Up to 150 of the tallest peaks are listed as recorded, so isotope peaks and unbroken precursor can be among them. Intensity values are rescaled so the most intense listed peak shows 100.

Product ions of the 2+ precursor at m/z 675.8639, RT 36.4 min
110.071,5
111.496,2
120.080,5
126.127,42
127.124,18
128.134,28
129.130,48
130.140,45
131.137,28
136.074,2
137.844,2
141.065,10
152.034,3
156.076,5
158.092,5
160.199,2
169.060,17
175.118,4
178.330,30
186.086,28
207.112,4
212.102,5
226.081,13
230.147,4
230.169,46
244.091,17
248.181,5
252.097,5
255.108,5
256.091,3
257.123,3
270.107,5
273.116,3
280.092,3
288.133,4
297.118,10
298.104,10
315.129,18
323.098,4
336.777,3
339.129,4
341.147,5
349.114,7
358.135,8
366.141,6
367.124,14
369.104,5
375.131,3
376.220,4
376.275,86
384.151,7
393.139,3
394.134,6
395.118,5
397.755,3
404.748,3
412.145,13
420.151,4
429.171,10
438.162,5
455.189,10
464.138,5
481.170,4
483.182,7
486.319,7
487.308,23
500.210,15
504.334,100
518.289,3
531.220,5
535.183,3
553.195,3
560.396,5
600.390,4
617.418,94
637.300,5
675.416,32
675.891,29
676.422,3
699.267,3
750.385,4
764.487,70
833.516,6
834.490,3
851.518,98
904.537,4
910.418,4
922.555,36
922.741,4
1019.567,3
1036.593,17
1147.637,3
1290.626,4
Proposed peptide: ANENASFLQK[TMT6plex]
Confidence: confident
Elemental formula: C56[13C]4H96N15[15N]O19; Calculated monoisotopic mass: 1349.7142 Da; Mass error: -0.7 ppm; Share of listed intensity explained: 74%; Backbone bonds with an ion: 8 of 9; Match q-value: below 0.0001; From protein: CAP-Gly domain-containing linker protein 1 (CLIP1, P30622); Observed mass: 1349.713 Da
Explained peaks: 120.08 [imm F] | 126.13 [tag reporter] | 127.12 [tag reporter] | 128.13 [tag reporter] | 129.13 [tag reporter] | 130.14 [tag reporter] | 131.14 [tag reporter] | 158.09 [a2+] | 169.06 [b2-NH3+] | 186.09 [b2+] | 226.08 [int. NE-H2O] | 230.17 [tag ion] | 244.09 [int. NE] | 297.12 [b3-H2O+] | 298.10 [b3-NH3+] | 315.13 [b3+] | 358.14 [int. NEN] | 376.28 [y1+] | 412.15 [b4-NH3+] | 429.17 [b4+] | 483.18 [b5-NH3+] | 486.32 [y2-H2O+] | 487.31 [y2-NH3+] | 500.21 [b5+] | 504.33 [y2+] | 600.39 [y3-NH3+] | 617.42 [y3+] | 764.49 [y4+] | 834.49 [y5-NH3+] | 851.52 [y5+] | 904.54 [y6-H2O+] | 922.56 [y6+] | 1019.57 [y7-NH3+] | 1036.59 [y7+] | 1147.64 [y8-H2O+]

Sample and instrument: Sample: Homo sapiens. The sample: material: cultured cells. The peptides come from proteins digested with trypsin. Instrument: Orbitrap Fusion Lumos; fragmentation: HCD.